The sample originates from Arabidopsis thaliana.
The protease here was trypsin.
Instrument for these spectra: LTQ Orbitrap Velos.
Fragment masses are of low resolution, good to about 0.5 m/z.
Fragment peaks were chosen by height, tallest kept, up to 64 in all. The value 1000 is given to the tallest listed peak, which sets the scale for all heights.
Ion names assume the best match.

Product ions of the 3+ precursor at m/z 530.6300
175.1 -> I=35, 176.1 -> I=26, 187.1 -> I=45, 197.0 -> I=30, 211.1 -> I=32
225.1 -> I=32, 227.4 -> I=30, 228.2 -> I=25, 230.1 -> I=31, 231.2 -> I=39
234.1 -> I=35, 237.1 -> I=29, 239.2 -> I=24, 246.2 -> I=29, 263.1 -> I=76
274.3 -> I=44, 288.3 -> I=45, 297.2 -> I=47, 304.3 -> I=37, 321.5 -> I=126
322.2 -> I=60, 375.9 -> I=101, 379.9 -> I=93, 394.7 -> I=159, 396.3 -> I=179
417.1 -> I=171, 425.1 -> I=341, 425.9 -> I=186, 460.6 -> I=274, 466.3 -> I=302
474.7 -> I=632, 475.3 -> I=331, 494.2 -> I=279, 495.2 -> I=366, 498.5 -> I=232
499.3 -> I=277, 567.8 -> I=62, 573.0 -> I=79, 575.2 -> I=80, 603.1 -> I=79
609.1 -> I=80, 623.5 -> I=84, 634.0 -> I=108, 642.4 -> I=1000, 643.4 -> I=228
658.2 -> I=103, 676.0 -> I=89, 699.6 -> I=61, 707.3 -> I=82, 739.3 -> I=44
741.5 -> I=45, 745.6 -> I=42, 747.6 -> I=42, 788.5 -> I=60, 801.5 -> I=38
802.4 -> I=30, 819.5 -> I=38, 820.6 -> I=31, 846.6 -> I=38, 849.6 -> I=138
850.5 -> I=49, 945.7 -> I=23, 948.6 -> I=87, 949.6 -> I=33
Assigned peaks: 642.4 [y6]; 474.7 [b9 2+]; 425.1 [b8 2+]; 643.4 [y6 13C]; 849.6 [b8]; 634.0 [y12 2+]; 375.9 [b7 2+]; 948.6 [b9]; 573.0 [b11 2+]; 850.5 [b8 13C]; 741.5 [y7]; 187.1 [b2]; 949.6 [b9 13C]
Assignment: VSHANLQVVPVPSSR
How sure: near certain
Modified residues: none; Formula: C69H116N22O21; Monoisotopic mass: 1588.8685 Da; Error: -0.2 ppm; Share of listed intensity explained: 38%; Bond coverage: 6 of 14; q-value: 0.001; Stretches of unproven order: V1-S2, A4-Q7, P10-V11, P12-R15